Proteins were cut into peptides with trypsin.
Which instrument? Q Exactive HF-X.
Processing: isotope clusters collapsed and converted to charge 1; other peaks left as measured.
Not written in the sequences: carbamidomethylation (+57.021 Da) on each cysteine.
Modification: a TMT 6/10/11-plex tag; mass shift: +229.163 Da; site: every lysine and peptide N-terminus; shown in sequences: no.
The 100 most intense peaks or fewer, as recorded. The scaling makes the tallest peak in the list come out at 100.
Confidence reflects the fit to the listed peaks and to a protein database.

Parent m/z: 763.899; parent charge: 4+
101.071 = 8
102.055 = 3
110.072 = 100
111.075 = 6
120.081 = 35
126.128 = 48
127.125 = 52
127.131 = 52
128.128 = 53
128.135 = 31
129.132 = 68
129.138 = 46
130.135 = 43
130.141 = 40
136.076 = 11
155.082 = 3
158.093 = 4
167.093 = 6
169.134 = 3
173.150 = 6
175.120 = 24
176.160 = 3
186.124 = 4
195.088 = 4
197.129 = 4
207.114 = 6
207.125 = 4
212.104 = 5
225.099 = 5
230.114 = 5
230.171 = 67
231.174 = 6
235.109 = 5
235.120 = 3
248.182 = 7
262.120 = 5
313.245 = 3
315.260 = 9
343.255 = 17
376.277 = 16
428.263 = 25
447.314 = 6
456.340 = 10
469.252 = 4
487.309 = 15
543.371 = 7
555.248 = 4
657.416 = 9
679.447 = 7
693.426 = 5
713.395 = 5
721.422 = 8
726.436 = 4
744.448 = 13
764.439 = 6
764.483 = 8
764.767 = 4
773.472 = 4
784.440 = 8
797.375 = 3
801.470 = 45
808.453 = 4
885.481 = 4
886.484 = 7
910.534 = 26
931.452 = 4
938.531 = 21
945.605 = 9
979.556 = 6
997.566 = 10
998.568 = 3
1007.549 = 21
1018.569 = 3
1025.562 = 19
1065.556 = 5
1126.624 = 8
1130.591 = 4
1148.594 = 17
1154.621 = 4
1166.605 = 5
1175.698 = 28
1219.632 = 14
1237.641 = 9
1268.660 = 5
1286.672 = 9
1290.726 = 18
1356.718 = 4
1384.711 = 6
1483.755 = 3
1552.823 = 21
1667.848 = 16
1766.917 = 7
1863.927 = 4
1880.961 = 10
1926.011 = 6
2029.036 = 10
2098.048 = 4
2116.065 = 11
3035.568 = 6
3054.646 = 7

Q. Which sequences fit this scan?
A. IISNSGHSFNVDFDDTENKSVLR [0.99]

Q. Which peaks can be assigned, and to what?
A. 102.055 [imm(E)]; 110.072 [imm(H)]; 111.075 [imm(H)+i]; 120.081 [imm(F)]; 126.128 [reporter]; 127.125 [reporter]; 127.131 [reporter]; 128.128 [reporter]; 128.135 [reporter]; 129.132 [reporter]; 129.138 [reporter]; 130.135 [reporter]; 130.141 [reporter]; 158.093 [y(1)-17]; 167.093 [int. GH-28]; 175.120 [y(1)]; 195.088 [int. GH]; 207.114 [int. SF-28]; 225.099 [int. HS]; 230.171 [intact tag]; 231.174 [intact tag+i]; 235.109 [int. SF]; 262.120 [int. FN]; 315.260 [a(1)]; 343.255 [b(1)]; 456.340 [b(2)]; 469.252 [y(10)^3]; 543.371 [b(3)]; 657.416 [b(4)]; 726.436 [b(5)-18]; 744.448 [b(5)]; 773.472 [a(6)]; 784.440 [b(6)-17]; 801.470 [b(6)]; 910.534 [a(7)]; 938.531 [b(7)]; 945.605 [y(6)]; 997.566 [a(8)]; 998.568 [a(8)+i]; 1007.549 [b(8)-18]; 1025.562 [b(8)]; 1154.621 [b(9)-18]; 1175.698 [y(8)]; 1268.660 [b(10)-18]; 1286.672 [b(10)]; 1290.726 [y(9)]; 1483.755 [b(12)-17]; 1552.823 [y(11)]; 1667.848 [y(12)]; 1766.917 [y(13)]; 1863.927 [y(14)-17]; 1880.961 [y(14)]; 2098.048 [y(16)-17]

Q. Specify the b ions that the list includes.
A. b1, b2, b3, b4, b5, b6, b7, b8 and b10.

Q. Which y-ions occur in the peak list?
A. y1, y6, y8, y9, y10, y11, y12, y13 and y14.

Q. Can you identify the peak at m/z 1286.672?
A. It is b(10) at m/z 1286.672: the first 10 residues (IISNSGHSFN), charge 1+.